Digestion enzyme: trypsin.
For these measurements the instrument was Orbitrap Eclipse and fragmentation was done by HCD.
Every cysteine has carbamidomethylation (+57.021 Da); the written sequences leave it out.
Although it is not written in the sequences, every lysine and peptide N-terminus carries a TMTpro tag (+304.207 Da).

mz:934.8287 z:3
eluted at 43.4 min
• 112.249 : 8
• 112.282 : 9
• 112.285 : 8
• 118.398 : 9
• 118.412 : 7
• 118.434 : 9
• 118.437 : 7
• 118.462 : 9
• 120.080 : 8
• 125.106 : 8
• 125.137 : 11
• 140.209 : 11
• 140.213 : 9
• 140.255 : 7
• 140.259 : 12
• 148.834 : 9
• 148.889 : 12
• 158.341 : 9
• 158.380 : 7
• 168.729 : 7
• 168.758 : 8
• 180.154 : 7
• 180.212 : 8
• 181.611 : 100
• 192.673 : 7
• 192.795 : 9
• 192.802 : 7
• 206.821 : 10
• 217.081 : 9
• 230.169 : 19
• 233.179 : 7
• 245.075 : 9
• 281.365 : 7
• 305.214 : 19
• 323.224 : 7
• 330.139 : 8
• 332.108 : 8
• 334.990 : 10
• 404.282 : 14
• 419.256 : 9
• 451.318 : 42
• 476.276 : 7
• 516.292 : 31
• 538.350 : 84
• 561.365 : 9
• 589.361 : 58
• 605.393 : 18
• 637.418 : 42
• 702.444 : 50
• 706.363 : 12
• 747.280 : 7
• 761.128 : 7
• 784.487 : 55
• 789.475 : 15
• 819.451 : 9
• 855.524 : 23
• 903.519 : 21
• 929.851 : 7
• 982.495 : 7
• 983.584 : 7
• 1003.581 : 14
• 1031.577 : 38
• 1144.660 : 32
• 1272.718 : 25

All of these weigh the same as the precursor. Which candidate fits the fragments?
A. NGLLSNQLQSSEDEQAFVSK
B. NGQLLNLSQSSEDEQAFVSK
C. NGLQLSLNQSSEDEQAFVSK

A, that is, NGLLSNQLQSSEDEQAFVSK.

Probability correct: 0.99
Identified fragments: immonium F (120.080), SE internal (217.081), ED internal (245.075), cleaved tag (305.214), SNQ internal (330.139), SED internal (332.108), b1 (419.256), y1 (451.318), b2 (476.276), y2 (538.350), a3 (561.365), b3 (589.361), y3 (637.418), b4 (702.444), y4 (784.487), b5 (789.475), y5 (855.524), b6 (903.519), y6 (983.584), a7 (1003.581), b7 (1031.577), b8 (1144.660), b9 (1272.718)